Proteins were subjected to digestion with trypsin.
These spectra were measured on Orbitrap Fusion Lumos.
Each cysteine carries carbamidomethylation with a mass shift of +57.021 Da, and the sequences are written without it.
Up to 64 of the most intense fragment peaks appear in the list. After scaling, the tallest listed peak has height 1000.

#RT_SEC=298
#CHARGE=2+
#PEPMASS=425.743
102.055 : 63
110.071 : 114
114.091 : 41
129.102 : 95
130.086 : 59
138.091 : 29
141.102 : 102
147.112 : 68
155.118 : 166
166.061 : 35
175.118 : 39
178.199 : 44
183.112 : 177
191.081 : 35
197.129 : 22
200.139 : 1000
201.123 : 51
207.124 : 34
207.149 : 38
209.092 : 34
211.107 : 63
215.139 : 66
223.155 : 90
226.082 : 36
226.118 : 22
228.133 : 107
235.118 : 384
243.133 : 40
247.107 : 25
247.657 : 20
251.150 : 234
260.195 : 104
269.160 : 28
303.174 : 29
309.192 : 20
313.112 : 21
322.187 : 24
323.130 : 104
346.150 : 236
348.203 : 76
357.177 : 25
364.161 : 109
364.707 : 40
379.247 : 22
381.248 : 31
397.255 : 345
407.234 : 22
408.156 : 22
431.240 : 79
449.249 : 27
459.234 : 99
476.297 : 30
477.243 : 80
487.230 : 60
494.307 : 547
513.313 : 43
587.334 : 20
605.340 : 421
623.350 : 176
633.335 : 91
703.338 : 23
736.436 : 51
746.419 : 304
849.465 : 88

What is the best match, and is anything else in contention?
NIEPHLK
Confidence: 99%

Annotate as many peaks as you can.
E immonium = 102.055, H immonium = 110.071, y1-H2O = 129.102, y1-NH3 = 130.086, y1 = 147.112, a2 = 200.139, int PH-CO = 207.124, b2-NH3 = 211.107, int IE-CO = 215.139, int HL-CO = 223.155, b2 = 228.133, int PH = 235.118, int IE = 243.133, y4^2 = 247.657, int HL = 251.150, y2 = 260.195, y5-H2O^2 = 303.174, int EPH-H2O = 346.150, int PHL = 348.203, b3 = 357.177, int EPH = 364.161, y3-H2O = 379.247, y3 = 397.255, y4-H2O = 476.297, int IEPH = 477.243, y4 = 494.307, y5-H2O = 605.340, y5 = 623.350, y6 = 736.436

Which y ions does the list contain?
y1, y2, y3, y4, y5 and y6.

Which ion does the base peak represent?
m/z 200.139 represents a2, namely the first 2 residues (NI), charge 1+, minus CO.

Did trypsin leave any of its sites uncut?
It has none.

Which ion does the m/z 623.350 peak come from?
The signal at m/z 623.350 is annotated y5: the last 5 residues (EPHLK), charge 1+.